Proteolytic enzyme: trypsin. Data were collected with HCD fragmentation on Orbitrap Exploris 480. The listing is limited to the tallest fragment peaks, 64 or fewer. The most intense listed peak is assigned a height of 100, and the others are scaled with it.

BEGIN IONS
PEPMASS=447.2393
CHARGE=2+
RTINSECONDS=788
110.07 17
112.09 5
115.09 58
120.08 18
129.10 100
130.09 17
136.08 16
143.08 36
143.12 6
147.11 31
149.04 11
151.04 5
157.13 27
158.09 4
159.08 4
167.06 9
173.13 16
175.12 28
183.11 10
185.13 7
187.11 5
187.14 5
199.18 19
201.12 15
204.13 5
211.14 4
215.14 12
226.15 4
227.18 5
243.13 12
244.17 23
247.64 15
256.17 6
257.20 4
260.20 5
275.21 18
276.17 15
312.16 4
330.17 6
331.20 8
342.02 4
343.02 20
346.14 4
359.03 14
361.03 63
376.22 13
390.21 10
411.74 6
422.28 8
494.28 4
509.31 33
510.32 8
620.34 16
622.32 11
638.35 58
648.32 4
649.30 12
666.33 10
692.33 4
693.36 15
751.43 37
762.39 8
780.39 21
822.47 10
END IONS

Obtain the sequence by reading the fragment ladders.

Taking the precursor at m/z 447.2393 with its charge of 2+, we get a neutral mass of 892.464 Da.

y fragments, read from the C-terminus, starting with one water and one proton (19.018):
y1 147.11: +128.09 = K
y2 244.17: +97.06 = P
y3 331.20: +87.03 = S
y 622.32: +291.12 = possibly Q + Y
y 693.36: +71.04 = A
y 780.39: +87.03 = S
What remains between the final y ion and the whole peptide (MH+)? 113.08 = L/I

Reading, N- to C-terminus: LSA[291.12 Da]SPK (unresolved stretches are given as masses). Any L could be I.

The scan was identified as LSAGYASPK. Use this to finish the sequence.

291.12: GYA, 291.122 by calculation
Whole peptide: calculated 892.465 Da, measured 892.464.

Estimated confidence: 0.99
Peaks accounted for: 147.11 (y_1) | 244.17 (y_2) | 331.20 (y_3) | 622.32 (y_6) | 693.36 (y_7) | 780.39 (y_8) | 201.12 (b_2) | 129.10 (y_1-H2O) | 130.09 (y_1-NH3) | 226.15 (y_2-H2O) | 183.11 (b_2-H2O) | 173.13 (a_2) | 136.08 (imm(Y))